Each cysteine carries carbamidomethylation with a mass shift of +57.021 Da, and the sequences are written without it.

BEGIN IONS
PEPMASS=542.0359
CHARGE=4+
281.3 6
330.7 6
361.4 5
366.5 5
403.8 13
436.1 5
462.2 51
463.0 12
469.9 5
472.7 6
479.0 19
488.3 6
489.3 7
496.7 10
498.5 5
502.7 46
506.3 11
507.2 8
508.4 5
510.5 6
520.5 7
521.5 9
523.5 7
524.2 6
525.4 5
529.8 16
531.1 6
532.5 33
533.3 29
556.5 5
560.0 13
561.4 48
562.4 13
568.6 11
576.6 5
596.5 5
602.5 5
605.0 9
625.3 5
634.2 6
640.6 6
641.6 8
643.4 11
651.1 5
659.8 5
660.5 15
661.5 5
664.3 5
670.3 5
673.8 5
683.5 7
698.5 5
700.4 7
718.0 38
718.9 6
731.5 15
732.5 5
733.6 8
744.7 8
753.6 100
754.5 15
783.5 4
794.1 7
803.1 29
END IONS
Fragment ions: 361.4 y_3 | 462.2 y_4 | 561.4 y_5 | 660.5 y_6 | 731.5 y_7 | 733.6 y_13²⁺ | 488.3 b_4 | 700.4 b_6 | 605.0 b_10²⁺ | 403.8 b_10³⁺ | 718.0 b_12²⁺ | 753.6 b_13²⁺ | 502.7 b_13³⁺ | 803.1 b_14²⁺ | 643.4 y_6-NH3 | 463.0 y_4+i | 562.4 y_5+i | 661.5 y_6+i | 732.5 y_7+i
Top hit: ERSDPDWKPPPEAVVTLTK (99%)
Mods: none; Cleavages seen: 8 of 18; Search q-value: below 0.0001; Observed mass: 2164.114 Da; Order taken from the database: E1-D4, P5-D6, W7-P10, P11-E12, L17-K19

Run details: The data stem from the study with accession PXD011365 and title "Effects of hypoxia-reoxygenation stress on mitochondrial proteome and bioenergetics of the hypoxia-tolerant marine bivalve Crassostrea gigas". The sample was prepared from Magallana gigas. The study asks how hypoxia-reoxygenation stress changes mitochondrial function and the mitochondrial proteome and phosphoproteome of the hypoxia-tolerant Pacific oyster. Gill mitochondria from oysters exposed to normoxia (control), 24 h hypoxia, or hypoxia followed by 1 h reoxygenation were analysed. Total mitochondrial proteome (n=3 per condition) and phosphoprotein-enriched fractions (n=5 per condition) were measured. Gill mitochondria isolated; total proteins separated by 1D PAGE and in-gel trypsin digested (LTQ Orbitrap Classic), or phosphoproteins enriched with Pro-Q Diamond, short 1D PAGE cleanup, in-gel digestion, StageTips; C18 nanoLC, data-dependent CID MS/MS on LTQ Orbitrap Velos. Sample details: material: gill mitochondria; extract: phosphoprotein-enriched mitochondrial proteins. The sample was digested using trypsin. Fragments were measured at unit resolution, so match them within 0.5 m/z.